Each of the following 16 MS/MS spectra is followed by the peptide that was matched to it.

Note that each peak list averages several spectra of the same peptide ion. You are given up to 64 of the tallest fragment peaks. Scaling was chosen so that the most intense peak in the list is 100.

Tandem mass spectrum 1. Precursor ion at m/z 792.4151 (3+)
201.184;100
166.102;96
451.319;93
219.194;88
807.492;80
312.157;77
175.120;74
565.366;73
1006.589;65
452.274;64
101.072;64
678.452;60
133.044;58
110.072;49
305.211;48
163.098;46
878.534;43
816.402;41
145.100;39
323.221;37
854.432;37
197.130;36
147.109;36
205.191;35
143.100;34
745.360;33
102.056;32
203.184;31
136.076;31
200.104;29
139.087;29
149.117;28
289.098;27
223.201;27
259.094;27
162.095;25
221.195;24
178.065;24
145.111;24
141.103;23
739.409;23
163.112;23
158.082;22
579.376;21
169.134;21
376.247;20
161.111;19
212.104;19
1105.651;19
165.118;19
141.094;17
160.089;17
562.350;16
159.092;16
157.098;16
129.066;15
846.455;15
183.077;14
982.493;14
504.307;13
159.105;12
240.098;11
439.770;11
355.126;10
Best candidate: (itraq8)-FLLEAQVC(cam)QQDC(cam)QK(itraq8)
Estimated confidence: confident
Backbone bonds with an ion: 11 of 13
Peak annotations: 451.319: y_1, 579.376: y_2, 739.409: y_3, 854.432: y_4, 982.493: y_5, 565.366: b_2, 678.452: b_3, 807.492: b_4, 878.534: b_5, 1006.589: b_6, 1105.651: b_7, 562.350: y_2-NH3, 101.072: imm Q, 102.056: imm E, 133.044: imm C(cam), 305.211: cleaved tag

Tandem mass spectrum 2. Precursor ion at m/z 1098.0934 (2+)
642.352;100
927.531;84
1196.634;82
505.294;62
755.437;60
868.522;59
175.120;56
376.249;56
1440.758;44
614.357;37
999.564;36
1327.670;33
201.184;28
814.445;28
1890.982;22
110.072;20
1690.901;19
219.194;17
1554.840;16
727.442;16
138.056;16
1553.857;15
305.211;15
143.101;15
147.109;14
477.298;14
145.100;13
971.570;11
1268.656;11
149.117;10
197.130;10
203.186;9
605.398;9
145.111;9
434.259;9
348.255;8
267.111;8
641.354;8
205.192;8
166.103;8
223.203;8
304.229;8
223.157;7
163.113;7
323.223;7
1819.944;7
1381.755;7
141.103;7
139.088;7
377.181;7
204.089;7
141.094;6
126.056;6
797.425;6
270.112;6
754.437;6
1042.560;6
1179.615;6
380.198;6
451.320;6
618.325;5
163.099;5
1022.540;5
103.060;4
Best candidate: (itraq8)-AEHILMPGDIPVIQSDR
Estimated confidence: confident
Backbone bonds with an ion: 12 of 16
Peak annotations: 175.120: y_1, 377.181: y_3, 618.325: y_5, 814.445: y_7, 927.531: y_8, 1042.560: y_9, 1196.634: y_11, 1327.670: y_12, 1440.758: y_13, 1553.857: y_14, 1819.944: y_16, 376.249: b_1, 505.294: b_2, 642.352: b_3, 755.437: b_4, 868.522: b_5, 999.564: b_6, 1268.656: b_9, 1381.755: b_10, 797.425: y_7-NH3, 1179.615: y_11-NH3, 348.255: a_1, 477.298: a_2, 614.357: a_3, 727.442: a_4, 971.570: a_6, 197.130: PV internal, 267.111: EH internal, 270.112: PGD internal, 380.198: EHI internal, 110.072: imm H, 305.211: cleaved tag, 1554.840: y_14 13C

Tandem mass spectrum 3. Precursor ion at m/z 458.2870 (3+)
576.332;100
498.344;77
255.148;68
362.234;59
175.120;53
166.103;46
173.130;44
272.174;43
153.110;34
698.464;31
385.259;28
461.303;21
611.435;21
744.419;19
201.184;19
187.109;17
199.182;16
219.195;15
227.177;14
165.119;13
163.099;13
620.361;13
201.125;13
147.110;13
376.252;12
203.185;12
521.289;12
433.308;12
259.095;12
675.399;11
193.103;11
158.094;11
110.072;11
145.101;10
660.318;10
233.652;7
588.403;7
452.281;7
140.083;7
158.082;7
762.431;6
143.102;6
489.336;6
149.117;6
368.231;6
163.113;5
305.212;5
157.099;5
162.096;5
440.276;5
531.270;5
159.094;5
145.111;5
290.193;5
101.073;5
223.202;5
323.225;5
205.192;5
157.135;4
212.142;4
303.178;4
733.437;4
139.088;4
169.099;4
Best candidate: (itraq8)-GVDVSIILPR
Estimated confidence: confident
Backbone bonds with an ion: 9 of 9
Peak annotations: 175.120: y_1, 272.174: y_2, 385.259: y_3, 498.344: y_4, 611.435: y_5, 698.464: y_6, 362.234: b_1, 461.303: b_2, 576.332: b_3, 675.399: b_4, 762.431: b_5, 158.094: y_1-NH3, 255.148: y_2-NH3, 368.231: y_3-NH3, 744.419: b_5-H2O, 433.308: a_2, 452.281: precursor-H2O³⁺, 169.099: VS-H2O internal, 173.130: SI-CO internal, 187.109: VS internal, 199.182: II-CO internal, 201.125: SI internal, 227.177: II internal, 305.212: cleaved tag

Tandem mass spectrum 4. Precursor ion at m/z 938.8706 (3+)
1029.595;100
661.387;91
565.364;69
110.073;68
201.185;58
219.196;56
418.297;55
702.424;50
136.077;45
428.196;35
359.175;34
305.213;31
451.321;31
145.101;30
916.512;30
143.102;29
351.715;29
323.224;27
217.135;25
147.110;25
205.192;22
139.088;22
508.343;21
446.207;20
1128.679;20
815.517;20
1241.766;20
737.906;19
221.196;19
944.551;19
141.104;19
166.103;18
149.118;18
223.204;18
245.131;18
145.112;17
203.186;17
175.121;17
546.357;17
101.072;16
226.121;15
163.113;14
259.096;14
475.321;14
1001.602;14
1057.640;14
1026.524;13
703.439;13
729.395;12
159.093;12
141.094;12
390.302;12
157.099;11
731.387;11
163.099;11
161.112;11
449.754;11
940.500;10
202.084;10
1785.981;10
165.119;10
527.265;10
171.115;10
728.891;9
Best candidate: (itraq8)-IGADPTGLPFNSVIALELHGGK(itraq8)
Estimated confidence: confident
Backbone bonds with an ion: 15 of 21
Peak annotations: 451.321: y_1, 508.343: y_2, 565.364: y_3, 702.424: y_4, 351.715: y_4²⁺, 815.517: y_5, 944.551: y_6, 1057.640: y_7, 1128.679: y_8, 1241.766: y_9, 418.297: b_1, 475.321: b_2, 546.357: b_3, 661.387: b_4, 916.512: b_7, 1029.595: b_8, 390.302: a_1, 1001.602: a_8, 171.115: GL internal, 202.084: NS internal, 217.135: PF-CO internal, 245.131: PF internal, 359.175: PFN internal, 446.207: PFNS internal, 110.073: imm H, 305.213: cleaved tag, 703.439: y_4 13C

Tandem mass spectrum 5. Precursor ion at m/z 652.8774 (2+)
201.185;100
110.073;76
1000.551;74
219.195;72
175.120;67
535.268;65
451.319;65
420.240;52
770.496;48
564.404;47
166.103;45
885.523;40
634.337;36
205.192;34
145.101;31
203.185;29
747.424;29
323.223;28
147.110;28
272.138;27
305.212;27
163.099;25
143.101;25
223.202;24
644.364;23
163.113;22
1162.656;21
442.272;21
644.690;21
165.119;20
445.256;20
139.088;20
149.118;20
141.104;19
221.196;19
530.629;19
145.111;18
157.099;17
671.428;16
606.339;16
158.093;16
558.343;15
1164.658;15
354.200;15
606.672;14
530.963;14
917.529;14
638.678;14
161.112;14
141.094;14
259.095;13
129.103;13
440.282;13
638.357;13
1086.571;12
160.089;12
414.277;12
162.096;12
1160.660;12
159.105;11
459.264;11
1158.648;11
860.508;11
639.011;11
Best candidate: (itraq8)-DDVIIGVNR
Estimated confidence: confident
Backbone bonds with an ion: 7 of 8
Peak annotations: 175.120: y_1, 445.256: y_4, 558.343: y_5, 671.428: y_6, 770.496: y_7, 885.523: y_8, 420.240: b_1, 535.268: b_2, 634.337: b_3, 747.424: b_4, 860.508: b_5, 917.529: b_6, 158.093: y_1-NH3, 272.138: y_2-NH3, 606.339: a_3, 644.364: precursor-NH3²⁺, 305.212: cleaved tag

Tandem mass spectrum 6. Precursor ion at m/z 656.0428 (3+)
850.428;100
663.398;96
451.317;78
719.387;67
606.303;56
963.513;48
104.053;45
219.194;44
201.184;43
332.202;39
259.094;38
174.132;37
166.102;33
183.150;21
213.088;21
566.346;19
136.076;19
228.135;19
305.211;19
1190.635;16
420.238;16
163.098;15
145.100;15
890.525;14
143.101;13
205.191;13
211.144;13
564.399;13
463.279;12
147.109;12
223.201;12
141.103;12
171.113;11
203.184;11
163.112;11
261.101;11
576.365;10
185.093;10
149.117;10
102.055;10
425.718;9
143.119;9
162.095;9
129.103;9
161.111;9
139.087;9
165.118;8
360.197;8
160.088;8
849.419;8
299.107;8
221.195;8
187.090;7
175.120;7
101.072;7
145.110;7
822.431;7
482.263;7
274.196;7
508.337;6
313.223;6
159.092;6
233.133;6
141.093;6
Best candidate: (itraq8)-DADIMIIGGIPDK(itraq8)
Estimated confidence: confident
Backbone bonds with an ion: 10 of 12
Peak annotations: 451.317: y_1, 566.346: y_2, 663.398: y_3, 332.202: y_3²⁺, 890.525: y_6, 420.238: b_1, 606.303: b_3, 719.387: b_4, 850.428: b_5, 963.513: b_6, 1190.635: b_9, 463.279: a_2, 822.431: a_5, 143.119: IG-CO internal, 171.113: IG internal, 183.150: IP-CO internal, 185.093: PD-CO internal, 211.144: IP internal, 213.088: PD internal, 228.135: IGG internal, 104.053: imm M, 305.211: cleaved tag

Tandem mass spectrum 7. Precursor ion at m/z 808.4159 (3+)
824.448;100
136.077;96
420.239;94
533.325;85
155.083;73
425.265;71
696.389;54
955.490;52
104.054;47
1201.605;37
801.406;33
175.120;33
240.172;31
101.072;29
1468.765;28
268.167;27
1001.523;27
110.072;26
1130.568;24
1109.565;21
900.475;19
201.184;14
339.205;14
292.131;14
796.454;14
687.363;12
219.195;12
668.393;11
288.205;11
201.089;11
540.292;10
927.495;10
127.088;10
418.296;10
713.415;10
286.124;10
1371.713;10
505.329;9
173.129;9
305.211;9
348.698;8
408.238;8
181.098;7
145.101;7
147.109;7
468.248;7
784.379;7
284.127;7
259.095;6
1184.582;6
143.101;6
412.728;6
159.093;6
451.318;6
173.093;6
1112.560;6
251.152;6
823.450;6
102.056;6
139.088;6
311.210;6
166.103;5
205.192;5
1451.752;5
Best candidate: (itraq8)-DIYQMPGIAETVNFDHIR
Estimated confidence: confident
Backbone bonds with an ion: 17 of 17
Peak annotations: 175.120: y_1, 288.205: y_2, 425.265: y_3, 540.292: y_4, 687.363: y_5, 801.406: y_6, 900.475: y_7, 1001.523: y_8, 1130.568: y_9, 1201.605: y_10, 1371.713: y_12, 1468.765: y_13, 420.239: b_1, 533.325: b_2, 696.389: b_3, 824.448: b_4, 955.490: b_5, 1109.565: b_7, 408.238: y_3-NH3, 784.379: y_6-NH3, 1112.560: y_9-H2O, 1184.582: y_10-NH3, 505.329: a_2, 668.393: a_3, 796.454: a_4, 927.495: a_5, 127.088: PG-CO internal, 155.083: PG internal, 173.093: AE-CO internal, 201.089: AE internal, 251.152: HI internal, 268.167: PGI internal, 286.124: MPG internal, 292.131: YQ internal, 339.205: PGIA internal, 468.248: PGIAE internal, 101.072: imm Q, 102.056: imm E, 104.054: imm M, 110.072: imm H, 136.077: imm Y, 305.211: cleaved tag

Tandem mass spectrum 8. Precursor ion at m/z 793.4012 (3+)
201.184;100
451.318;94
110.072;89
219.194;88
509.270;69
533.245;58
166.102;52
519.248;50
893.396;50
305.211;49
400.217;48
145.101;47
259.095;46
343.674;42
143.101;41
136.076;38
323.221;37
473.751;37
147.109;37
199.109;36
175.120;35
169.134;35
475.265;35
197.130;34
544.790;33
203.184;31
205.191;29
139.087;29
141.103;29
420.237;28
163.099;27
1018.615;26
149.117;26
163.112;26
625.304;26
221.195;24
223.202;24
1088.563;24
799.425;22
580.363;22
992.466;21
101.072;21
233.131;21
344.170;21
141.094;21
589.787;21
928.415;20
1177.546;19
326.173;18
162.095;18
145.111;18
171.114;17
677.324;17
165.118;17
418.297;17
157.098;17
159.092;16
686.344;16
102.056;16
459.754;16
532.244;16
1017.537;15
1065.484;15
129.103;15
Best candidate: (itraq8)-HDEIFAAINAVSESDAQTR
Estimated confidence: confident
Backbone bonds with an ion: 11 of 18
Peak annotations: 175.120: y_1, 475.265: y_4, 677.324: y_6, 893.396: y_8, 992.466: y_9, 1177.546: y_11, 686.344: b_3, 343.674: b_3²⁺, 799.425: b_4, 400.217: b_4²⁺, 473.751: b_5²⁺, 1017.537: b_6, 509.270: b_6²⁺, 1088.563: b_7, 544.790: b_7²⁺, 101.072: imm Q, 102.056: imm E, 110.072: imm H, 305.211: cleaved tag, 344.170: b_3²⁺ 13C

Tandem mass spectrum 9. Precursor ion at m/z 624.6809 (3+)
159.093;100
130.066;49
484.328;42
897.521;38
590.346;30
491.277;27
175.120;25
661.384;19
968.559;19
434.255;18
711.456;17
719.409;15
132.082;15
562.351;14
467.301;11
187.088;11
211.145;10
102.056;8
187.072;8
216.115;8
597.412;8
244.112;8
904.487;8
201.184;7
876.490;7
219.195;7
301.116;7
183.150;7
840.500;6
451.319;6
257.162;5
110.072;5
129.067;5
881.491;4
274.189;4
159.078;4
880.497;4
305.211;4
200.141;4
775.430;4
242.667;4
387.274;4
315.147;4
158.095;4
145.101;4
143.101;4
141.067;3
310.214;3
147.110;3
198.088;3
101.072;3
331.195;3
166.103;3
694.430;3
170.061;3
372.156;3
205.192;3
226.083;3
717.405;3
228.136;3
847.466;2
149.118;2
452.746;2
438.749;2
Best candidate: (itraq8)-EGVAGWAGENLPLVR
Estimated confidence: confident
Backbone bonds with an ion: 13 of 14
Peak annotations: 175.120: y_1, 274.189: y_2, 387.274: y_3, 484.328: y_4, 242.667: y_4²⁺, 597.412: y_5, 711.456: y_6, 840.500: y_7, 897.521: y_8, 968.559: y_9, 434.255: b_1, 491.277: b_2, 590.346: b_3, 661.384: b_4, 904.487: b_6, 158.095: y_1-NH3, 257.162: y_2-NH3, 467.301: y_4-NH3, 694.430: y_6-NH3, 880.497: y_8-NH3, 562.351: a_3, 876.490: a_6, 101.072: AG-CO internal, 129.067: AG internal, 159.078: GE-CO internal, 183.150: LP-CO internal, 187.072: GE internal, 200.141: NL-CO internal, 211.145: LP internal, 216.115: GW-CO internal, 228.136: NL internal, 244.112: GW internal, 301.116: GEN internal, 310.214: PLV internal, 315.147: AGW internal, 372.156: AGEN internal, 102.056: imm E, 159.093: imm W, 305.211: cleaved tag, 881.491: y_8-NH3 13C

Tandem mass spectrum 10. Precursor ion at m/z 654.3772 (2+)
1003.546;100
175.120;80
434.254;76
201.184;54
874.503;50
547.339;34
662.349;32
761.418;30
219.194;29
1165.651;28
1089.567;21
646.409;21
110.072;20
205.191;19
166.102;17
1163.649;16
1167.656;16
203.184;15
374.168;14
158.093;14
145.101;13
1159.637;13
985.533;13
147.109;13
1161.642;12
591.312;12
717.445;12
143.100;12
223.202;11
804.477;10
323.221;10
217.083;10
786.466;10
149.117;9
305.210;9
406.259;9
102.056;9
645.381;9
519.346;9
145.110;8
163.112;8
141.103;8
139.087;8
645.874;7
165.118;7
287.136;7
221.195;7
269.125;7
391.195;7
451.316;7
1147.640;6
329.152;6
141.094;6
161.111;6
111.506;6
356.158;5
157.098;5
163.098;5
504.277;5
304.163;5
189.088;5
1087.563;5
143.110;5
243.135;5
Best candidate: (itraq8)-ELVASLSER
Estimated confidence: confident
Backbone bonds with an ion: 8 of 8
Peak annotations: 175.120: y_1, 304.163: y_2, 391.195: y_3, 504.277: y_4, 591.312: y_5, 662.349: y_6, 761.418: y_7, 874.503: y_8, 434.254: b_1, 547.339: b_2, 646.409: b_3, 717.445: b_4, 804.477: b_5, 158.093: y_1-NH3, 287.136: y_2-NH3, 374.168: y_3-NH3, 786.466: b_5-H2O, 406.259: a_1, 519.346: a_2, 189.088: SE-CO internal, 217.083: SE internal, 102.056: imm E, 305.210: cleaved tag

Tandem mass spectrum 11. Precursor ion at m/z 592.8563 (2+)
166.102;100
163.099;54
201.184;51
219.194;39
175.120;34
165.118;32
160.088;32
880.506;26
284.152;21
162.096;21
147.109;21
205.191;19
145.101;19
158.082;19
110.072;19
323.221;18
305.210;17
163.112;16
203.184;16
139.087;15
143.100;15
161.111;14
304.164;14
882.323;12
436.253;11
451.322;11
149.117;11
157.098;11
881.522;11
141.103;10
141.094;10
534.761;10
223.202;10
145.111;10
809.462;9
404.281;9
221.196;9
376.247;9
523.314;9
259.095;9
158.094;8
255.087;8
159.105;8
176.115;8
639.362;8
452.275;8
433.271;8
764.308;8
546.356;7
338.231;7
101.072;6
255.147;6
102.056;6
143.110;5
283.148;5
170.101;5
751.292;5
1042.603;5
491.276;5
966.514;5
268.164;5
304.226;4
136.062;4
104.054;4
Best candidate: (itraq8)-AGLPVNGPR
Estimated confidence: probable
Backbone bonds with an ion: 4 of 8
Peak annotations: 175.120: y_1, 639.362: y_6, 809.462: y_8, 376.247: b_1, 433.271: b_2, 546.356: b_3, 158.094: y_1-NH3, 255.147: y_2-NH3, 305.210: cleaved tag

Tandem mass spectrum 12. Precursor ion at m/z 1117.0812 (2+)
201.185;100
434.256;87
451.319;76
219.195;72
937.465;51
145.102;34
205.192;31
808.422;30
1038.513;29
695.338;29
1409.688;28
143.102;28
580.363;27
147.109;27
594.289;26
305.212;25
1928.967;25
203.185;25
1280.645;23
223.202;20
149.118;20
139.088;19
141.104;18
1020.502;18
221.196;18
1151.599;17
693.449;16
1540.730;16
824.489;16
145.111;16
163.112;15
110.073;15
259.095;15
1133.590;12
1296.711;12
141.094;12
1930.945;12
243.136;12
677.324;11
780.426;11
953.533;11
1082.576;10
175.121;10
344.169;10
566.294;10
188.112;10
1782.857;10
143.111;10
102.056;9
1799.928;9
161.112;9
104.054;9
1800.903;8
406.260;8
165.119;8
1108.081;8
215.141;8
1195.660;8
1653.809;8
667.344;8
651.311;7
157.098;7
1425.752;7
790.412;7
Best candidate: (itraq8)-EC(cam)TLETLEEMLEK(itraq8)
Estimated confidence: confident
Backbone bonds with an ion: 12 of 12
Peak annotations: 451.319: y_1, 580.363: y_2, 693.449: y_3, 824.489: y_4, 953.533: y_5, 1082.576: y_6, 1195.660: y_7, 1296.711: y_8, 1425.752: y_9, 1799.928: y_12, 434.256: b_1, 594.289: b_2, 695.338: b_3, 808.422: b_4, 937.465: b_5, 1038.513: b_6, 1151.599: b_7, 1280.645: b_8, 1409.688: b_9, 1540.730: b_10, 1653.809: b_11, 1782.857: b_12, 677.324: b_3-H2O, 790.412: b_4-H2O, 1020.502: b_6-H2O, 1133.590: b_7-H2O, 406.260: a_1, 566.294: a_2, 667.344: a_3, 780.426: a_4, 1108.081: precursor-H2O²⁺, 215.141: TL internal, 243.136: LE internal, 259.095: EE internal, 102.056: imm E, 104.054: imm M, 305.212: cleaved tag, 1800.903: y_12 13C

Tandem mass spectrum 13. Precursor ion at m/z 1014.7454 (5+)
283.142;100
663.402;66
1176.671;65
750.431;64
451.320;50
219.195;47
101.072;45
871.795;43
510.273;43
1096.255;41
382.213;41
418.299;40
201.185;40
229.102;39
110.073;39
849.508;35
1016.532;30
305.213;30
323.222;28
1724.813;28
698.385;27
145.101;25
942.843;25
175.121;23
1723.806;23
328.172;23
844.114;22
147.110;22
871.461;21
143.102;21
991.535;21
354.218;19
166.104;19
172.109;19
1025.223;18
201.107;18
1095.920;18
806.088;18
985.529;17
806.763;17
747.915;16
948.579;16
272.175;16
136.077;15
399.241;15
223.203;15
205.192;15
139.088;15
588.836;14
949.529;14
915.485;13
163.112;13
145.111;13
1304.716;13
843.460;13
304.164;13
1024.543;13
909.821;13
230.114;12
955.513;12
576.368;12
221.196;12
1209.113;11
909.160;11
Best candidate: (itraq8)-IASPESQQIHVWNLNHEGALTLTQVVDVPGQVQPMVVSPDK(itraq8)
Estimated confidence: probable
Backbone bonds with an ion: 16 of 40
Peak annotations: 451.320: y_1, 663.402: y_3, 750.431: y_4, 849.508: y_5, 948.579: y_6, 1176.671: y_8, 588.836: y_8²⁺, 1304.716: y_9, 843.460: y_13²⁺, 418.299: b_1, 576.368: b_3, 698.385: b_10²⁺, 747.915: b_11²⁺, 806.088: b_19³⁺, 991.535: b_24³⁺, 1024.543: b_25³⁺, 1095.920: b_27³⁺, 283.142: PGQ internal, 328.172: PMV internal, 382.213: VPGQ internal, 510.273: PGQVQ internal, 101.072: imm Q, 110.073: imm H, 305.213: cleaved tag, 1096.255: b_27³⁺ 13C

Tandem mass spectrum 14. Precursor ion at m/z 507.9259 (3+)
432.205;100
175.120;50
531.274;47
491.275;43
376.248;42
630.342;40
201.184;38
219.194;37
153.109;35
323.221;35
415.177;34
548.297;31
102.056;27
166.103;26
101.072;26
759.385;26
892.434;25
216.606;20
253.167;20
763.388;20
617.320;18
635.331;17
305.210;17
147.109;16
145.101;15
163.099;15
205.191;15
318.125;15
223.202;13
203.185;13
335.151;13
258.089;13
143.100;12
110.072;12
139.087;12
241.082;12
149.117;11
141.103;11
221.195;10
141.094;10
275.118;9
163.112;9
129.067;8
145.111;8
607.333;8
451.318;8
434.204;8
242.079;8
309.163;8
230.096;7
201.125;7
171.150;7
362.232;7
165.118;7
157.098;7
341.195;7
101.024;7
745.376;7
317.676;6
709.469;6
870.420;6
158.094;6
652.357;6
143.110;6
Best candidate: (itraq8)-ADGSQEVVPC(cam)R
Estimated confidence: confident
Backbone bonds with an ion: 10 of 10
Peak annotations: 175.120: y_1, 335.151: y_2, 432.205: y_3, 216.606: y_3²⁺, 531.274: y_4, 630.342: y_5, 759.385: y_6, 376.248: b_1, 491.275: b_2, 548.297: b_3, 635.331: b_4, 763.388: b_5, 892.434: b_6, 158.094: y_1-NH3, 318.125: y_2-NH3, 415.177: y_3-NH3, 870.420: y_7-NH3, 617.320: b_4-H2O, 745.376: b_5-H2O, 607.333: a_4, 230.096: PC(cam)-CO internal, 258.089: PC(cam) internal, 101.072: imm Q, 102.056: imm E, 305.210: cleaved tag

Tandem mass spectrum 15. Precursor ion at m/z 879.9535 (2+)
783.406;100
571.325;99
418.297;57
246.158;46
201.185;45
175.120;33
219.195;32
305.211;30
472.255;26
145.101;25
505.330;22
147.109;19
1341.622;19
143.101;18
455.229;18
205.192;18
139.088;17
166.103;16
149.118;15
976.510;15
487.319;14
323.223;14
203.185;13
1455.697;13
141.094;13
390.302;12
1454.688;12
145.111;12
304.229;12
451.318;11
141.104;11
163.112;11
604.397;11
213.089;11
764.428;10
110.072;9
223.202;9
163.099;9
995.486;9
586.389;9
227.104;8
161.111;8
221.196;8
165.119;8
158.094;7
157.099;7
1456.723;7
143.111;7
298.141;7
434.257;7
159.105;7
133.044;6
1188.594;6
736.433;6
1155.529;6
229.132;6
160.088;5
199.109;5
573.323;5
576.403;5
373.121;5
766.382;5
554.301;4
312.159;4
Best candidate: (itraq8)-ISVC(cam)PDPDVPEAR
Estimated confidence: confident
Backbone bonds with an ion: 9 of 12
Peak annotations: 175.120: y_1, 246.158: y_2, 472.255: y_4, 571.325: y_5, 783.406: y_7, 995.486: y_9, 1155.529: y_10, 1341.622: y_12, 418.297: b_1, 505.330: b_2, 604.397: b_3, 764.428: b_4, 976.510: b_6, 1188.594: b_8, 158.094: y_1-NH3, 229.132: y_2-NH3, 455.229: y_4-NH3, 554.301: y_5-NH3, 766.382: y_7-NH3, 487.319: b_2-H2O, 586.389: b_3-H2O, 390.302: a_1, 576.403: a_3, 736.433: a_4, 199.109: PE-CO internal, 213.089: PD internal, 227.104: PE internal, 298.141: PEA internal, 312.159: PDV internal, 373.121: C(cam)PD internal, 133.044: imm C(cam), 305.211: cleaved tag

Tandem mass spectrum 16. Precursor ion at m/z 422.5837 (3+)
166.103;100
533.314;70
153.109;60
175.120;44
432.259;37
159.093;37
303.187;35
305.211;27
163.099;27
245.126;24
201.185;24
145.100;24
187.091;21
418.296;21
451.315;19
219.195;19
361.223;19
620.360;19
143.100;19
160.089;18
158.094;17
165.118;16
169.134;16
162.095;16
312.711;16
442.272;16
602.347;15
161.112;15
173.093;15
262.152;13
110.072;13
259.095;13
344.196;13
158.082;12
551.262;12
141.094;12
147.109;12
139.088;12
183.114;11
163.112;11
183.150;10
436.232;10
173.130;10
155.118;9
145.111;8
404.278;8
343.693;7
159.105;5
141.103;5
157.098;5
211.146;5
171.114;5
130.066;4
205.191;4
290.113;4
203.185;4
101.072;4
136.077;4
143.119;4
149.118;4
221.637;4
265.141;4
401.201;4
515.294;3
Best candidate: (itraq8)-IDSLTAVSR
Estimated confidence: confident
Backbone bonds with an ion: 6 of 8
Peak annotations: 175.120: y_1, 262.152: y_2, 361.223: y_3, 432.259: y_4, 418.296: b_1, 620.360: b_3, 158.094: y_1-NH3, 245.126: y_2-NH3, 344.196: y_3-NH3, 515.294: y_5-H2O, 602.347: b_3-H2O, 305.211: cleaved tag

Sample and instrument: Derived from Escherichia coli. Fragmentation method: HCD.